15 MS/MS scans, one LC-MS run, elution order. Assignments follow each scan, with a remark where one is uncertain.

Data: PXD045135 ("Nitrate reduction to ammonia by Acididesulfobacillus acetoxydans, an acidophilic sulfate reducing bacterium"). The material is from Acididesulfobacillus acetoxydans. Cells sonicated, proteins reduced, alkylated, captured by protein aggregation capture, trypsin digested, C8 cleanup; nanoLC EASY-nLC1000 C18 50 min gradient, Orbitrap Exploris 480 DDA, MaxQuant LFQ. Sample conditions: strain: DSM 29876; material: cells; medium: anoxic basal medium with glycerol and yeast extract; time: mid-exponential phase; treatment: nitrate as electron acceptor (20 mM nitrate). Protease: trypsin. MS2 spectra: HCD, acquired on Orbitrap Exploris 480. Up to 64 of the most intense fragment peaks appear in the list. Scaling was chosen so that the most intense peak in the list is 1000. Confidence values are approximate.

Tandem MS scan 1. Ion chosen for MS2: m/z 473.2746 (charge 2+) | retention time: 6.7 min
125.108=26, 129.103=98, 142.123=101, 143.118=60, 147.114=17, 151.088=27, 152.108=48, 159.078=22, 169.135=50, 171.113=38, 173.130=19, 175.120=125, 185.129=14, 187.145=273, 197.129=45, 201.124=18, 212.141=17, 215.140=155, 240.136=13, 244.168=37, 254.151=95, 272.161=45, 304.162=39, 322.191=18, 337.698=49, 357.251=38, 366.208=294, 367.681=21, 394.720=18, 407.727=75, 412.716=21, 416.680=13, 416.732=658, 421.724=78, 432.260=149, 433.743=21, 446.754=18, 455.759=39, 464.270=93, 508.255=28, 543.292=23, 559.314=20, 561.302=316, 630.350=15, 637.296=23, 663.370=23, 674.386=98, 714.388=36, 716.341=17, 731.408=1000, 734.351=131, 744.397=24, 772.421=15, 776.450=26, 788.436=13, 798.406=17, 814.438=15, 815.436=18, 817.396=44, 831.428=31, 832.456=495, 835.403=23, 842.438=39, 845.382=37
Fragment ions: 143.118 int. GL-CO; 159.078 int. TG; 171.113 int. GL; 175.120 y1; 187.145 a2; 197.129 b2-H2O; 215.140 b2; 244.168 a3; 254.151 b3-H2O; 272.161 b3; 304.162 y2; 337.698 y5++; 366.208 y6++; 407.727 y7-H2O++; 416.732 y7++; 432.260 y3; 464.270 precursor-H2O++; 543.292 y4-H2O; 561.302 y4; 674.386 y5; 714.388 y6-NH3; 731.408 y6; 815.436 y7-NH3; 832.456 y7
Suggested sequence: LTGLEKER
Conf.: 98%
Calculated mass: 944.5291 Da | Order not fixed by the main ion series: none

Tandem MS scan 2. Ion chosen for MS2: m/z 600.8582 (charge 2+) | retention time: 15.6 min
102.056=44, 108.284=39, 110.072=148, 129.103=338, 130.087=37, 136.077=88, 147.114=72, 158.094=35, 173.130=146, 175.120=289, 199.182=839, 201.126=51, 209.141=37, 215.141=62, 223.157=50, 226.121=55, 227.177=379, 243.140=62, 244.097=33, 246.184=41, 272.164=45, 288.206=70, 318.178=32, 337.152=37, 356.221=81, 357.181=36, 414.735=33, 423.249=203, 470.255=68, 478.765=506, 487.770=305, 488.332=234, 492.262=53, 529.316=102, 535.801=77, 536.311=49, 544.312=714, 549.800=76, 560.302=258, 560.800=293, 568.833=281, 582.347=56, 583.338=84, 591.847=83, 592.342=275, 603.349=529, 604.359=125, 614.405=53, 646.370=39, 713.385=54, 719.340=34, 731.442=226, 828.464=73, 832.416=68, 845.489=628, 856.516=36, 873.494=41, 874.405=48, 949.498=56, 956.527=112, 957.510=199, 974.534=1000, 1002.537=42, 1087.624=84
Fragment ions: 102.056 Imm-E; 158.094 y1-NH3; 173.130 int. SL-CO; 175.120 y1; 199.182 a2; 201.126 int. SL; 227.177 b2; 288.206 y2; 356.221 b3; 357.181 int. LEN; 414.735 y7-NH3++; 423.249 y7++; 478.765 y8-H2O++; 487.770 y8++; 535.801 y9-NH3++; 544.312 y9++; 591.847 precursor-H2O++; 592.342 precursor-NH3++; 603.349 y5; 713.385 b6; 731.442 y6; 828.464 y7-NH3; 845.489 y7; 956.527 y8-H2O; 957.510 y8-NH3; 974.534 y8; 1087.624 y9
Suggested sequence: LLENKDSLLR
Conf.: 99%
Calculated mass: 1199.6874 Da | Order not fixed by the main ion series: S7-L8

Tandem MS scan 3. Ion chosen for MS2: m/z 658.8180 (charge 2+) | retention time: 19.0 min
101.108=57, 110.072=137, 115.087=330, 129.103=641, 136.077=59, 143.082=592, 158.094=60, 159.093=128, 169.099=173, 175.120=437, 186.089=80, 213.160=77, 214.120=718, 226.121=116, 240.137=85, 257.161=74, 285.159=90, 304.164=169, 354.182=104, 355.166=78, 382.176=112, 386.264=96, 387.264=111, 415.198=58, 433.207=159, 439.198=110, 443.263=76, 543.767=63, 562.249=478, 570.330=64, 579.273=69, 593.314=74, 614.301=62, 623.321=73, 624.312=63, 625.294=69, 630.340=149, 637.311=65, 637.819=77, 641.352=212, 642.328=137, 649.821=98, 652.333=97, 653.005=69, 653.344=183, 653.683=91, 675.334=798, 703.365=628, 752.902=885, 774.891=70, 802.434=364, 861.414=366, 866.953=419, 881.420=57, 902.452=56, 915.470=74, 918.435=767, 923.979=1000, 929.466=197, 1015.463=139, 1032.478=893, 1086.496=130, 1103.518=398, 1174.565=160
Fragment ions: 115.087 a2; 143.082 b2; 158.094 y1-NH3; 159.093 Imm-W; 175.120 y1; 186.089 int. AN; 214.120 b3; 257.161 a4; 285.159 b4; 304.164 y2; 382.176 b5-NH3; 415.198 y3-H2O; 433.207 y3; 439.198 b6-NH3; 562.249 y4; 579.273 y10-NH3++; 614.301 y11-H2O++; 675.334 y5; 861.414 y6; 918.435 y7; 1015.463 y8-NH3; 1032.478 y8; 1086.496 y9-NH3; 1103.518 y9; 1174.565 y10
Suggested sequence: AAAANGWIEEER
Conf.: 99%
Calculated mass: 1315.6157 Da | Order not fixed by the main ion series: none

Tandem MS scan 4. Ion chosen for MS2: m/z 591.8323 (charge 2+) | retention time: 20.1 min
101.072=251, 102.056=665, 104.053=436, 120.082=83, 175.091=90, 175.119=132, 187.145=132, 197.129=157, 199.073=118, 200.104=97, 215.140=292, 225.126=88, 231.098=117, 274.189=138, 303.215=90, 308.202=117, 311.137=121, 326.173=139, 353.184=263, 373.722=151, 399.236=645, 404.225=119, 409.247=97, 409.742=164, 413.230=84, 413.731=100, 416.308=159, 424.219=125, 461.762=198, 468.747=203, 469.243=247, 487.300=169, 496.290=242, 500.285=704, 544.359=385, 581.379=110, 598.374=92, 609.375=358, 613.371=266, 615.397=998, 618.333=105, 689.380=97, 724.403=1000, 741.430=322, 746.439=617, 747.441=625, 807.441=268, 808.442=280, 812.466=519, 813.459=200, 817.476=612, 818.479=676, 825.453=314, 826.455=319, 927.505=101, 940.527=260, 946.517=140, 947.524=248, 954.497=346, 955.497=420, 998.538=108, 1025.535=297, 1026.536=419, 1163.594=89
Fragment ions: 101.072 Imm-Q; 102.056 a1; 175.119 y1; 215.140 a2; 225.126 b2-H2O; 274.189 y2; 326.173 int. PEV; 353.184 b3-H2O; 424.219 b4-H2O; 461.762 y8-H2O++; 500.285 y4; 613.371 y5; 724.403 y6-NH3; 741.430 y6; 812.466 y7; 940.527 y8
Suggested sequence: EIQAQIPEVR
Conf.: 99%
Calculated mass: 1181.6404 Da | Order not fixed by the main ion series: E1-I2, P7-E8
Likely co-fragmented peptide: RIEPLDTEAMAQIRK [z=3] - 303.215 y2; 399.236 b3; 496.290 b4; 544.359 y4; 609.375 b5; 615.397 y5; 746.439 y6; 817.476 y7; 825.453 b7; 946.517 y8; 954.497 b8; 1025.535 b9

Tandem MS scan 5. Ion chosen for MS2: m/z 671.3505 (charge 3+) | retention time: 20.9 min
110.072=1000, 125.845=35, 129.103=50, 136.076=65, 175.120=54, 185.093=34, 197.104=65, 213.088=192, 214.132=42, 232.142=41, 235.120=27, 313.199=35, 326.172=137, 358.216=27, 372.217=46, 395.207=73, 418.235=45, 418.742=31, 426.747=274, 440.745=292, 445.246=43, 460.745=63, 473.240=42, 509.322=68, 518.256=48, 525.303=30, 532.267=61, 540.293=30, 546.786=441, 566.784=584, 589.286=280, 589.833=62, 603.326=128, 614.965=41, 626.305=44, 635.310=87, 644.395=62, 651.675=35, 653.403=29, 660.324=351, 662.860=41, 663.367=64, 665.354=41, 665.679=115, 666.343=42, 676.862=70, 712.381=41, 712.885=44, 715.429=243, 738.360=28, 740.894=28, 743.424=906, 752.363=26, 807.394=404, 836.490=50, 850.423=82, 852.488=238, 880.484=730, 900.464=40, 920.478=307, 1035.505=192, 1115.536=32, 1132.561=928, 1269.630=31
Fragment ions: 110.072 Imm-H; 136.076 Imm-Y; 175.120 y1; 185.093 int. PD-CO; 197.104 b2-NH3; 213.088 int. PD; 214.132 b2; 232.142 y2; 235.120 int. HP; 313.199 b3; 326.172 int. PDL; 372.217 b7++; 395.207 y3; 440.745 b8++; 460.745 y8++; 473.240 int. PDLF; 509.322 b5; 518.256 y9++; 532.267 y4; 546.786 b10++; 566.784 y10++; 589.286 y5; 603.326 b11++; 626.305 y11-H2O++; 635.310 y11++; 660.324 y6; 665.679 precursor-NH3+++; 676.862 b12++; 712.381 b13++; 712.885 b13++ 13C; 715.429 a7; 740.894 b14++; 743.424 b7; 752.363 y13++; 807.394 y7; 850.423 y15++; 852.488 a8; 880.484 b8; 920.478 y8; 1035.505 y9; 1115.536 y10-NH3; 1132.561 y10
Suggested sequence: GRVPVYAHPDLFAGHYGR
Conf.: 99%
Calculated mass: 2011.0177 Da | Order not fixed by the main ion series: G1-R2, P4-V5, Y6-A7

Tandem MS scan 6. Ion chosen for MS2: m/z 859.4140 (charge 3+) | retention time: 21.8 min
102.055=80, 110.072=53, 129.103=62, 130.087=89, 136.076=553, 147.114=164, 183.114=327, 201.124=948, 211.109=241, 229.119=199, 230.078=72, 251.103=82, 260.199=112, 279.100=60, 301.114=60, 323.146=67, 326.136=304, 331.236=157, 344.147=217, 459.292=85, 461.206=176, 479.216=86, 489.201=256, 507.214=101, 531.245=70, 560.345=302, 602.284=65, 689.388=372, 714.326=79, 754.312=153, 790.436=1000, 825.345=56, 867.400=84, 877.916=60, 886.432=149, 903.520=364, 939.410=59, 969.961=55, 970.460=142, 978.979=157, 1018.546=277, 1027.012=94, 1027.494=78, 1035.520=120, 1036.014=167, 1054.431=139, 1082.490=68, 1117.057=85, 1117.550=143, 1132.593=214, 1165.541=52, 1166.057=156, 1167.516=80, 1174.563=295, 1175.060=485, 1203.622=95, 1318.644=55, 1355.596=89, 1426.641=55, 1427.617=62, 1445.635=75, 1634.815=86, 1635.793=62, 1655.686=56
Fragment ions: 102.055 a1; 110.072 Imm-H; 129.103 y1-H2O; 130.087 y1-NH3; 136.076 Imm-Y; 147.114 y1; 201.124 a2; 211.109 b2-H2O; 229.119 b2; 230.078 int. ND; 251.103 int. DY-CO; 260.199 y2; 279.100 int. DY; 301.114 int. DAN; 323.146 int. NAH; 326.136 b3-H2O; 331.236 y3; 344.147 b3; 459.292 y4; 479.216 a4; 489.201 b4-H2O; 507.214 b4; 560.345 y5; 602.284 b5-H2O; 689.388 y6; 790.436 y7; 877.916 y17-NH3++; 886.432 y17++; 903.520 y8; 969.961 y19-H2O++; 970.460 y19-NH3++; 978.979 y19++; 1018.546 y9; 1027.012 y20-NH3++; 1035.520 y20++; 1036.014 y20++ 13C; 1082.490 b10-H2O; 1117.057 y21++; 1117.550 y21++ 13C; 1132.593 y10; 1165.541 y22-H2O++; 1166.057 y22-NH3++; 1174.563 y22++; 1175.060 y22++ 13C; 1203.622 y11; 1318.644 y12; 1355.596 b13-H2O; 1426.641 b14-H2O; 1427.617 b14-NH3; 1634.815 y16; 1655.686 b16-H2O
Suggested sequence: EVDYINAHGTGTDANDLTETQAIK
Conf.: 99%
Calculated mass: 2575.2038 Da | Order not fixed by the main ion series: E1-V2, N6-A7, G9-T12

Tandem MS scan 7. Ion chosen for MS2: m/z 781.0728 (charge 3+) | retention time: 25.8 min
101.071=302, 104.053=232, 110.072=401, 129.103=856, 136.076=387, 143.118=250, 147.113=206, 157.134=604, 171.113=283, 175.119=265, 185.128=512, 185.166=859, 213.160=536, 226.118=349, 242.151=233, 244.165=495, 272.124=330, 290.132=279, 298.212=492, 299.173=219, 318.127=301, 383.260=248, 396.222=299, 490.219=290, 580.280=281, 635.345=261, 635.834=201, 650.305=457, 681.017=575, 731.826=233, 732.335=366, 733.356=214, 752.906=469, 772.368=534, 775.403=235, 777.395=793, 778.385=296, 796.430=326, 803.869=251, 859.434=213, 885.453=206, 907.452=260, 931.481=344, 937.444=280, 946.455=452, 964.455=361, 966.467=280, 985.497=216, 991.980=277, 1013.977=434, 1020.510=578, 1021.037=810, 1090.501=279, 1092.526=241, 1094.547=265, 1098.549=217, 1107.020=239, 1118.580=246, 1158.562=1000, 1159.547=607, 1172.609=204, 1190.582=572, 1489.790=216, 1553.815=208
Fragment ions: 101.071 Imm-Q; 104.053 Imm-M; 110.072 Imm-H; 129.103 y1-H2O; 136.076 Imm-Y; 147.113 y1; 157.134 a2; 185.128 b2; 244.165 y2; 298.212 b3; 299.173 int. QGL; 396.222 int. PQGL; 775.403 precursor-NH3+++; 777.395 y14++; 1013.977 y19-NH3++; 1158.562 y10
Suggested sequence: ALLAQAGYPQGLPGEHAM(ox)IYPK
Conf.: 90%
Calculated mass: 2340.1936 Da | Order not fixed by the main ion series: A1-L2, A4-Y8, P9-L12, P13-Y20

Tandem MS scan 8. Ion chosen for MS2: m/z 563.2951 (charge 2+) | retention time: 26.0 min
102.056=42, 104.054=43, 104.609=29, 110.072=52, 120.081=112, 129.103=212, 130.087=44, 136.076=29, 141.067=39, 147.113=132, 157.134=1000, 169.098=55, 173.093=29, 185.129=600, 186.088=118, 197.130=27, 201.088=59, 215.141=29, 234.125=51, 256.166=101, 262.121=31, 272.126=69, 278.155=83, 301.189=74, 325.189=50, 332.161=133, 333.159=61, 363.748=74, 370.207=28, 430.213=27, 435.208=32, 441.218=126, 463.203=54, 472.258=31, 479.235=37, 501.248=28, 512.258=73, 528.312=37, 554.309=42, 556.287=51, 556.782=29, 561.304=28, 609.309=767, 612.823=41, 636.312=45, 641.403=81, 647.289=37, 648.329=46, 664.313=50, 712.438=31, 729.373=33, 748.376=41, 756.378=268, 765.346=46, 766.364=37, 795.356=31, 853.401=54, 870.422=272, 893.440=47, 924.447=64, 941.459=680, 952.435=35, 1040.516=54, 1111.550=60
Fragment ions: 104.054 Imm-M; 120.081 Imm-F; 129.103 y1-H2O; 130.087 y1-NH3; 136.076 Imm-Y; 147.113 y1; 157.134 a2; 169.098 int. PA; 185.129 b2; 186.088 int. AN; 234.125 int. NF-CO; 256.166 b3; 262.121 int. NF; 278.155 y2; 332.161 int. PAY; 333.159 int. ANF; 370.207 b4; 430.213 int. ANFP; 441.218 y3; 463.203 int. PAYM; 479.235 int. FPAY; 512.258 y4; 609.309 y5; 756.378 y6; 853.401 y7-NH3; 870.422 y7; 941.459 y8
Suggested sequence: ALANFPAYMK
Conf.: 99%
Calculated mass: 1124.5689 Da | Order not fixed by the main ion series: A1-L2
Likely co-fragmented peptide: IKKEAAIAEAIAFKETEMQK [z=4] - 641.403 b6; 765.346 y6; 893.440 y7; 1040.516 y8; 1111.550 y9

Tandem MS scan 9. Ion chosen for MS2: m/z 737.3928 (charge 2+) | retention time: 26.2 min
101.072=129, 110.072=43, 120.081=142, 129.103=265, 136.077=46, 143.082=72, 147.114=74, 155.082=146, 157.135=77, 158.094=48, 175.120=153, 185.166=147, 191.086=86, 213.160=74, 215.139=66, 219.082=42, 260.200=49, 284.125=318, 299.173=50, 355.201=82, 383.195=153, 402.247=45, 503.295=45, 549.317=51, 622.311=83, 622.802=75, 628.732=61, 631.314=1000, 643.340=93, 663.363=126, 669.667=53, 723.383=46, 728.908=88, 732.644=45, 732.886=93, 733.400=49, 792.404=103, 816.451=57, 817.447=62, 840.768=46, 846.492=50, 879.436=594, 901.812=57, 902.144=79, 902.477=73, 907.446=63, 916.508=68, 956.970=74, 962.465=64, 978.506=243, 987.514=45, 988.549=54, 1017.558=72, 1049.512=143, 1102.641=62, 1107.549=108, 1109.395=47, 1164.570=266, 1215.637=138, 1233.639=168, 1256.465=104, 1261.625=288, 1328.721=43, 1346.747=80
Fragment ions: 120.081 Imm-F; 155.082 int. PG; 158.094 y1-NH3; 175.120 y1; 185.166 a2; 213.160 b2; 284.125 int. PGE; 383.195 int. VPGE; 402.247 y3; 549.317 y4; 622.311 y11-H2O++; 622.802 y11-NH3++; 631.314 y11++; 663.363 y5; 792.404 y6; 879.436 y7; 978.506 y8; 1107.549 y9; 1164.570 y10; 1261.625 y11
Suggested sequence: LVPGEVSENFNIR
Conf.: 99%
Calculated mass: 1472.7623 Da | Order not fixed by the main ion series: L1-V2, N11-I12
Likely co-fragmented peptide: KLSETVEAEILSR [z=2] - 817.447 y7; 916.508 y8; 1017.558 y9; 1233.639 y11

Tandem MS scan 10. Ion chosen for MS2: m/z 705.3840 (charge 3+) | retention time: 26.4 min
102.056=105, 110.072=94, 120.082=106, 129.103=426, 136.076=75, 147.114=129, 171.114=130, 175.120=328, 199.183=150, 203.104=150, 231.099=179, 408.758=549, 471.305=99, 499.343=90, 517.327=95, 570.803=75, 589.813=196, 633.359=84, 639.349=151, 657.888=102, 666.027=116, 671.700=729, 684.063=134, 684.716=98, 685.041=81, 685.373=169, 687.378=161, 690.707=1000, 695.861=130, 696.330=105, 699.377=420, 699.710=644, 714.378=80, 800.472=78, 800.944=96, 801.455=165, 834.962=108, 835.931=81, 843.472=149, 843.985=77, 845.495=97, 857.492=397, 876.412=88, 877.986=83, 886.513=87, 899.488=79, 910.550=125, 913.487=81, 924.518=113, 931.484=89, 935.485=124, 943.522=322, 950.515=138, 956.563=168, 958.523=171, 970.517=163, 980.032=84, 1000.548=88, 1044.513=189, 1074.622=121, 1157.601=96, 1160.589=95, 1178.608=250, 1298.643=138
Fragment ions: 102.056 Imm-E; 171.114 a2; 175.120 y1; 408.758 y7++; 517.327 y4; 639.349 y16+++; 657.888 y11++; 671.700 y17+++; 699.377 precursor-H2O+++; 699.710 precursor-NH3+++; 834.962 y14-NH3++; 843.472 y14++; 899.488 y15-NH3++; 958.523 y16++; 970.517 b17++; 1298.643 b11
Suggested sequence: TPTEEIERLNDSLVSVRR
Conf.: 90%
Calculated mass: 2113.1127 Da | Order not fixed by the main ion series: T3-E4, E5-E7, R8-D11, S12-V14, S15-R17

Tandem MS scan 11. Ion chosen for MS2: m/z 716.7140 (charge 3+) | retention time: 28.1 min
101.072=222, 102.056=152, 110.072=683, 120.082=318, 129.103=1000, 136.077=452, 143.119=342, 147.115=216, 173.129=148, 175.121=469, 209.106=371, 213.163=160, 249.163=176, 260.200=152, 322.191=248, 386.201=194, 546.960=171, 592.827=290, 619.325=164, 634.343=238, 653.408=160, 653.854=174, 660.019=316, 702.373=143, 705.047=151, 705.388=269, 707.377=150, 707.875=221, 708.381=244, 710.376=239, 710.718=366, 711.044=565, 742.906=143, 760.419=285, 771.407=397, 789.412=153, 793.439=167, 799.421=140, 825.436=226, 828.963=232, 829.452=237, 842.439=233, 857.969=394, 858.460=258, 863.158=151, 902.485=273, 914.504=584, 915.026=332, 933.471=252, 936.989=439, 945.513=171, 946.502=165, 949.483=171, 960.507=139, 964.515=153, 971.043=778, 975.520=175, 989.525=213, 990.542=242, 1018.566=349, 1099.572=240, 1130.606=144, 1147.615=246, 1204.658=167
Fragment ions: 110.072 Imm-H; 120.082 Imm-F; 143.119 a2; 175.121 y1; 322.191 int. LAH; 386.201 y6++; 634.343 y5; 653.854 b13++; 660.019 y18+++; 710.718 precursor-H2O+++; 711.044 precursor-NH3+++; 760.419 y14++; 771.407 y6; 799.421 b8; 828.963 y15++; 842.439 y7; 902.485 y16++; 936.989 y17-H2O++; 989.525 y18++; 1099.572 y10
Suggested sequence: GLSSFHGLIHGSLAHTMLNR
Conf.: 90%
Calculated mass: 2147.1058 Da | Order not fixed by the main ion series: G1-L2, G7-L8, I9-H10, G11-L13, T16-N19

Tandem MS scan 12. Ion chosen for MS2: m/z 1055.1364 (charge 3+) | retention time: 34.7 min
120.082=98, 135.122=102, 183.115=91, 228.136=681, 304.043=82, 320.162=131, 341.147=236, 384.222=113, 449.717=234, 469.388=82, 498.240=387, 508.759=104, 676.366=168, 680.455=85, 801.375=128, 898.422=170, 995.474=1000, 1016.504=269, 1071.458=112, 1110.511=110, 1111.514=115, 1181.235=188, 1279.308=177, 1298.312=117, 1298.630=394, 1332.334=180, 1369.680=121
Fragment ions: 120.082 Imm-F; 320.162 b3; 341.147 int. PQD; 449.717 y7++; 498.240 y8++; 801.375 y6; 898.422 y7; 995.474 y8; 1110.511 y9; 1111.514 y9 13C
Suggested sequence: YGVMPEQDDPYTPQDFAVDPPPNDWNR
Conf.: 60%

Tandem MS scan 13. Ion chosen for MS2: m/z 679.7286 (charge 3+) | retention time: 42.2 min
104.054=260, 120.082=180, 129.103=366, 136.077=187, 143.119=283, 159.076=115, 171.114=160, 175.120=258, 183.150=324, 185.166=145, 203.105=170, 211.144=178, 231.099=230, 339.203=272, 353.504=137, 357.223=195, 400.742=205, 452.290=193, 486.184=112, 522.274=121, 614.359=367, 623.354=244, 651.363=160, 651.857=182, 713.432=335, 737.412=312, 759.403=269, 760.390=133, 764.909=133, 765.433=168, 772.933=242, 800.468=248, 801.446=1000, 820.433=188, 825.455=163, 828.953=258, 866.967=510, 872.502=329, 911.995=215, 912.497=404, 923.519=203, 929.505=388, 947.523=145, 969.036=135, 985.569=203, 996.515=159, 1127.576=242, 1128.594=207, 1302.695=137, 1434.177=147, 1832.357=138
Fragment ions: 104.054 Imm-M; 143.119 a2; 171.114 b2; 175.120 y1; 339.203 int. PIQ; 357.223 y6++; 400.742 y7++; 452.290 int. LPIQ; 651.857 y11++; 713.432 y6; 764.909 y13++; 800.468 y7; 820.433 y14-NH3++; 828.953 y14++; 912.497 y8-NH3; 923.519 b17-NH3++; 929.505 y8; 1302.695 y11
Suggested sequence: GLPIQILMELESPEAIKR
Conf.: 90%
Calculated mass: 2036.1340 Da | Order not fixed by the main ion series: G1-L2, P3-I4, M8-L10, P13-K17

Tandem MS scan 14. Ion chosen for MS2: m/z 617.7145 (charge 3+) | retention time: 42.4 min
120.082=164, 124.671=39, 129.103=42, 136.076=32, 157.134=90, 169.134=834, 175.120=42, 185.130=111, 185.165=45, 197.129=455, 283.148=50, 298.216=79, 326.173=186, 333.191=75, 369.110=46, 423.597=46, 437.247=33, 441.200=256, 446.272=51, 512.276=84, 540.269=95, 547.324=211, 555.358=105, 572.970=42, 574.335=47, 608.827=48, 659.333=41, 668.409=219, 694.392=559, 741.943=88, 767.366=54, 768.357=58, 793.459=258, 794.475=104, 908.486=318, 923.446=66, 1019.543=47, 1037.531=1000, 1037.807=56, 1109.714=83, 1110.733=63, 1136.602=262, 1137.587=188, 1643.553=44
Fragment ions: 120.082 Imm-F; 129.103 y1-H2O; 157.134 a2; 185.130 b2; 298.216 b3; 446.272 y4; 555.358 y11++; 574.335 y6; 668.409 y13++; 741.943 y14++; 1109.714 y11
Suggested sequence: ALLAFPEPLVLLAGGKNK
Conf.: 90%
Calculated mass: 1850.1030 Da | Order not fixed by the main ion series: A1-L2, P6-E7, P8-L12, A13-G14, G15-K18

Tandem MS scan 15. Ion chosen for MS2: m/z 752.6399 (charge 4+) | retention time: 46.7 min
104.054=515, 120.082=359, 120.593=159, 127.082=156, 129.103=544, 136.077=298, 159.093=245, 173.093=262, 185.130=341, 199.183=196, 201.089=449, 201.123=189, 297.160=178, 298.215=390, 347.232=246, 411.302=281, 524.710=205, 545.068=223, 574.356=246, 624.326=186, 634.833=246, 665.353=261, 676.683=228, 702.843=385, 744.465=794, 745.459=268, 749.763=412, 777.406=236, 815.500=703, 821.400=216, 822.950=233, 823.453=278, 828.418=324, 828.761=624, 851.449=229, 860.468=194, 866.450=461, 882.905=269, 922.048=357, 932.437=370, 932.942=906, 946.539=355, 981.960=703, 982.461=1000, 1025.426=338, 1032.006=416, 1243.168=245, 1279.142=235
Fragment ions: 104.054 Imm-M; 120.082 Imm-F; 129.103 y1-H2O; 173.093 a2; 201.089 b2; 298.215 int. VVV; 347.232 y3; 574.356 y5; 744.465 y7; 815.500 y8; 860.468 y17-H2O++; 882.905 b16++; 932.437 b17++; 946.539 y9; 981.960 b18++; 982.461 b18++ 13C
Suggested sequence: AEMDIPVFHDDQHGTAVVVMAGLINSLK
Conf.: 90%
Calculated mass: 3006.4943 Da | Order not fixed by the main ion series: A1-E2, M3-A16, G22-L23, I24-N25, S26-K28